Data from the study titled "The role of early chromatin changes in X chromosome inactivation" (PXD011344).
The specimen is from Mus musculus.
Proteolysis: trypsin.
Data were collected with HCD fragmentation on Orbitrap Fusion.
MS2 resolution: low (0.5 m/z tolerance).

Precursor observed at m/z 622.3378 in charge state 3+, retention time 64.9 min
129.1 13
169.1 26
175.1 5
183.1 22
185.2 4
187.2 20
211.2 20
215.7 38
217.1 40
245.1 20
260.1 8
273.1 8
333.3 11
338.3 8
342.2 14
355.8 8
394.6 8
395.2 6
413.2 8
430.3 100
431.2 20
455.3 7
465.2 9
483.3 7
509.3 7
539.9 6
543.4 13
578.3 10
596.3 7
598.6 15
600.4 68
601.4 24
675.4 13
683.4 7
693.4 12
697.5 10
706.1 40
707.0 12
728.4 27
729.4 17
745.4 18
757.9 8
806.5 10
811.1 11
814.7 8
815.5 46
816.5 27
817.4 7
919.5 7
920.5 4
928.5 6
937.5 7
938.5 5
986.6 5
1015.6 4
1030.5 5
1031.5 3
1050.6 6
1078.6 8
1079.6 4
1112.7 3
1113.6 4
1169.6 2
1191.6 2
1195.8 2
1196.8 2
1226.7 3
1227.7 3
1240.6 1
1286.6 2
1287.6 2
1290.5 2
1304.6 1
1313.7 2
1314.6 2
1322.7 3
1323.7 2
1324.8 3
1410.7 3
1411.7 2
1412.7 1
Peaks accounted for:
y1	175.1
y4(2+)	215.7
a2	217.1
b2	245.1
y3	333.3
b3	342.2
y4-NH3	413.2
y4	430.3
y4+i	431.2
b4	455.3
y9(2+)	465.2
y5	543.4
y6	600.4
y6+i	601.4
y15(2+)	706.1
y7	728.4
b16-H2O(2+)	757.9
y17(2+)	811.1
y8	815.5
y8+i	816.5
b10-H2O	919.5
b10-H2O+i	920.5
y9	928.5
b10	937.5
b10+i	938.5
y10	1015.6
b11	1050.6
y11	1112.7
y12	1169.6
y13	1226.7
y13+i	1227.7
y14	1313.7
y14+i	1314.6
b14	1322.7
b14+i	1323.7
y15	1410.7
y15+i	1411.7
Putative peptide: IMPLPSGGPSISQGLPASR
Confidence: 0.99
Monoisotopic mass: 1863.9877 Da; Error: +2.1 ppm; Cleavages seen: 16 of 18; Protein match: Nuclear receptor corepressor 1 (Ncor1, Q60974); Residues: 1811-1829; Organism: Mus musculus; Precursor neutral mass: 1863.992 Da; Order not fixed by the main ion series: I1-M2, A17-S18